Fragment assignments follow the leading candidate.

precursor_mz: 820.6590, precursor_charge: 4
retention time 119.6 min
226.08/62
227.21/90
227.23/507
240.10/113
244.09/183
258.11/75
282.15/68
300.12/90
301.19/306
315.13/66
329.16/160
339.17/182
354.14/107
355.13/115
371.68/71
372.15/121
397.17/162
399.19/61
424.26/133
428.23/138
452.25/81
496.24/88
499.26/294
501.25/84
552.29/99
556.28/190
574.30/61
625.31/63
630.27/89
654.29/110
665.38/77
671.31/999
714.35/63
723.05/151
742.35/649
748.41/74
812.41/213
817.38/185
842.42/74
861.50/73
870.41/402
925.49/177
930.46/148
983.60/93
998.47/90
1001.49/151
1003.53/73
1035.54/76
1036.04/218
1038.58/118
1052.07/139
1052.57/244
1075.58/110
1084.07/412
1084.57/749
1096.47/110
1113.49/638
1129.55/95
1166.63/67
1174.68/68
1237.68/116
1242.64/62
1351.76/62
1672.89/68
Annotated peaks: 301.19 is y3 +PGK, 552.29 is y5 +NH, 665.38 is y6 +L, 812.41 is y7 +M[+15.9949], 925.49 is y8 +I, 1038.58 is y9 +I, 1166.63 is y10 +Q, 1237.68 is y11 +A, 1035.54 is y19^2, 1084.07 is y20^2 +P, 723.05 is y20^3, 329.16 is b3 +RGD, 428.23 is b4 +V, 499.26 is b5 +A, 556.28 is b6 +G, 671.31 is b7 +N[+0.9840], 742.35 is b8 +A, 371.68 is b8^2, 870.41 is b9 +Q, 998.47 is b10 +Q, 1113.49 is b11 +D, 748.41 is y7-64, 861.50 is y8-64, 1052.07 is y20-64^2, 1096.47 is b11-17, 714.35 is a8, 842.42 is a9, 244.09 is internal QD, 282.15 is internal PPS, 300.12 is internal PSD, 315.13 is internal N[+0.9840]AQ, 372.15 is internal QQD, 397.17 is internal DPPS, 399.19 is internal PSDV, 496.24 is internal PPSDV, 1052.57 is y20-64^2 isotope, 1084.57 is y20^2 isotope
Top hit: RGDVAGN[+0.9840]AQQDPPSDVSSFIAQIIM[+15.9949]LNHPGK
Certainty: 99%
PTMs: deamidation on N7 and oxidation on M25; Elemental formula: C140H223N41O48S; Error: +2.4 ppm; Cleavages seen: 18 of 30; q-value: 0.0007; From protein: Elongation factor 1-alpha (eef1a1l3, Q7ZWA1); Taxon: Danio rerio; Observed mass: 3278.607 Da; Order not fixed by the main ion series: R1-D3, P13-I20, N27-H28, P29-K31

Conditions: This one is from Danio rerio. The sample was digested using trypsin. Fragmentation was done with HCD.